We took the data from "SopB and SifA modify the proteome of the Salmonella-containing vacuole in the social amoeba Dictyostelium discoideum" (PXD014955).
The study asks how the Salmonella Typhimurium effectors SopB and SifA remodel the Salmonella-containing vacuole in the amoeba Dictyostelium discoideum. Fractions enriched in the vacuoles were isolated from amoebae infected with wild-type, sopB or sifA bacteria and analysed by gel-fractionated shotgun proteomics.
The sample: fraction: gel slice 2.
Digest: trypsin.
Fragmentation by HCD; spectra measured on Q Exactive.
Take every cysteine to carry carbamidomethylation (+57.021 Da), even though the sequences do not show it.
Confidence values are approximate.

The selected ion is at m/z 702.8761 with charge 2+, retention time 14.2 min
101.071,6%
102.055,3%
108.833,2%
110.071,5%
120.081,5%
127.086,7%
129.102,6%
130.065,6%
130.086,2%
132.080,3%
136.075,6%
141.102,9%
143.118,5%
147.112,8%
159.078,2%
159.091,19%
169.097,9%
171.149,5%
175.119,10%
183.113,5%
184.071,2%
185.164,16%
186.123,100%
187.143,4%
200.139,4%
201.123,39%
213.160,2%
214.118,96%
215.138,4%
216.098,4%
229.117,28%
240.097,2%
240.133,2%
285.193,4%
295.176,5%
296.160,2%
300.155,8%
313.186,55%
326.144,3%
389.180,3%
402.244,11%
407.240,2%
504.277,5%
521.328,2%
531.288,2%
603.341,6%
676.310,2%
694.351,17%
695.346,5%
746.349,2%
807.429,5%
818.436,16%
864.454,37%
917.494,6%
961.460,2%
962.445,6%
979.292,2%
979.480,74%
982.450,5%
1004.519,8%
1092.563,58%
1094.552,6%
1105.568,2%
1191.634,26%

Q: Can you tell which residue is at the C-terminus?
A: That is arginine (R).

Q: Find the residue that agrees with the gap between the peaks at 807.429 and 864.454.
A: The distance between the peaks is 57.025, which fits the residue mass of glycine (G), 57.021.

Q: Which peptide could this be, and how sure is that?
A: NVVIN[Deamidated]GIYEAGVR (firm)

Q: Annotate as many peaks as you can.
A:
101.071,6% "unknown"
102.055,3% "imm(E)"
108.833,2% "unknown"
110.071,5% "unknown"
120.081,5% "unknown"
127.086,7% "unknown"
129.102,6% "unknown"
130.065,6% "unknown"
130.086,2% "unknown"
132.080,3% "unknown"
136.075,6% "imm(Y)"
141.102,9% "unknown"
143.118,5% "unknown"
147.112,8% "unknown"
159.078,2% "unknown"
159.091,19% "unknown"
169.097,9% "unknown"
171.149,5% "unknown"
175.119,10% "y1"
183.113,5% "unknown"
184.071,2% "unknown"
185.164,16% "internal VI-CO"
186.123,100% "a2"
187.143,4% "unknown"
200.139,4% "unknown"
201.123,39% "internal IN[Deamidated]-CO"
213.160,2% "internal VI"
214.118,96% "b2"
215.138,4% "unknown"
216.098,4% "unknown"
229.117,28% "internal IN[Deamidated]"
240.097,2% "unknown"
240.133,2% "unknown"
285.193,4% "a3"
295.176,5% "b3-H2O"
296.160,2% "b3-NH3"
300.155,8% "unknown"
313.186,55% "b3"
326.144,3% "unknown"
389.180,3% "unknown"
402.244,11% "y4"
407.240,2% "unknown"
504.277,5% "unknown"
521.328,2% "unknown"
531.288,2% "y5"
603.341,6% "unknown"
676.310,2% "unknown"
694.351,17% "y6"
695.346,5% "unknown"
746.349,2% "unknown"
807.429,5% "y7"
818.436,16% "unknown"
864.454,37% "y8"
917.494,6% "unknown"
961.460,2% "unknown"
962.445,6% "y9-NH3"
979.292,2% "unknown"
979.480,74% "y9"
982.450,5% "unknown"
1004.519,8% "unknown"
1092.563,58% "y10"
1094.552,6% "unknown"
1105.568,2% "unknown"
1191.634,26% "y11"

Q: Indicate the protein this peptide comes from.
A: Cytochrome b (cytB, Q37311, Dictyostelium discoideum), residues 7 to 19.

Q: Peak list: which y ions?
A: y1, y4, y5, y6, y7, y8, y9, y10 and y11.

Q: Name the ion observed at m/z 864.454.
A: m/z 864.454 is y8: the last 8 residues (GIYEAGVR), charge 1+.

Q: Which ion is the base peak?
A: What appears at m/z 186.123 is a2, namely the first 2 residues (NV), charge 1+, minus CO.